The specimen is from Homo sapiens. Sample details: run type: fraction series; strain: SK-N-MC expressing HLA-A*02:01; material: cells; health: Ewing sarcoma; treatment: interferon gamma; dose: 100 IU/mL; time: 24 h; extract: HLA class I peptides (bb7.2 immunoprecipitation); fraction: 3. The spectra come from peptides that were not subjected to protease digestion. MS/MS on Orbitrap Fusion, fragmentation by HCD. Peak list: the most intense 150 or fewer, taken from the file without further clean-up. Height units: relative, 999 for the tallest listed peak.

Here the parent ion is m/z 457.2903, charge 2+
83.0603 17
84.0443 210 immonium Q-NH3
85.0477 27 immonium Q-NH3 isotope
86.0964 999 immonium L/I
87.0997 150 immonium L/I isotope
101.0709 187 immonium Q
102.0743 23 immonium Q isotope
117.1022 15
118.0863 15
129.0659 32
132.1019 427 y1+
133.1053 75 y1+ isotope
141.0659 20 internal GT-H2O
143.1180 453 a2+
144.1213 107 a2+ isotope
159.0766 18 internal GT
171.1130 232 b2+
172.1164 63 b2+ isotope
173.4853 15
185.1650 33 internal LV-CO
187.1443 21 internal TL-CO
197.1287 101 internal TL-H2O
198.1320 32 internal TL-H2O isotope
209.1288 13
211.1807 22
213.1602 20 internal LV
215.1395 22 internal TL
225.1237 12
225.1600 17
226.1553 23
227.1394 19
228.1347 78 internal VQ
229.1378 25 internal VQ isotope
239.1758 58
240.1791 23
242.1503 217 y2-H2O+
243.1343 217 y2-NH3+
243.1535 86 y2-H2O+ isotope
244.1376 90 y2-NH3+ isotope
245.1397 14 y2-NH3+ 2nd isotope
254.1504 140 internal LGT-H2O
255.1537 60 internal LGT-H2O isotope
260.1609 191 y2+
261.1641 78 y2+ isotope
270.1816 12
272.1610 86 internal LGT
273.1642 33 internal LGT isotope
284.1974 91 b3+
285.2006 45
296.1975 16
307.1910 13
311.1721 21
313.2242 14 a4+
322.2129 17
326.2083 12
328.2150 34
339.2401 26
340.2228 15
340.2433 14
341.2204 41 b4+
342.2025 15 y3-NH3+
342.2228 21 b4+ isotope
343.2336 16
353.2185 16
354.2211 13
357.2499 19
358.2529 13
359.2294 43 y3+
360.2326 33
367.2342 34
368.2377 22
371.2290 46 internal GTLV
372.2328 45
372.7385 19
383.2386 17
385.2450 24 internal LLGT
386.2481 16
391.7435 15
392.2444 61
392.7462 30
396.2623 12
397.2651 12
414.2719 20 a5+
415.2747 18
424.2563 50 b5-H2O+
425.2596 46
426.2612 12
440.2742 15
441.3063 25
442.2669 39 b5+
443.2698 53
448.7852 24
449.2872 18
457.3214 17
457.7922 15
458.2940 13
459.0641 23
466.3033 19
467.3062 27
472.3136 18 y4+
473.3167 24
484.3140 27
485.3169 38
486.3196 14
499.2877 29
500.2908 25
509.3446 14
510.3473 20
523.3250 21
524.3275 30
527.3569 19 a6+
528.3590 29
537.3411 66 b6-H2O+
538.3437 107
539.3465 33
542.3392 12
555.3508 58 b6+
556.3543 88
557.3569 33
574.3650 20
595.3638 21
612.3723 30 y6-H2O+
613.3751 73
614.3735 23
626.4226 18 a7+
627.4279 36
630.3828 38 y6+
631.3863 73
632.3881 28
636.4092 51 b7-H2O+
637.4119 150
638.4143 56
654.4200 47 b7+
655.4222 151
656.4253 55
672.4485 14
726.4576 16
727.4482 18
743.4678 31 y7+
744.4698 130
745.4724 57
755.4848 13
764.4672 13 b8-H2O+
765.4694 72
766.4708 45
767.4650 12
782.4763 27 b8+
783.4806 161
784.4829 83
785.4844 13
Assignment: GLLGTLVQL (fairly confident, 95%)
Modified residues: none
Elemental formula: C42H76N10O12
Mass error: +1.8 ppm
Explained intensity: 63%
Protein match: Catenin beta-1 (CTNNB1, P35222)
Protein's organism: Homo sapiens
Precursor neutral mass: 912.566 Da
Residues whose order the peaks leave open: G1-L2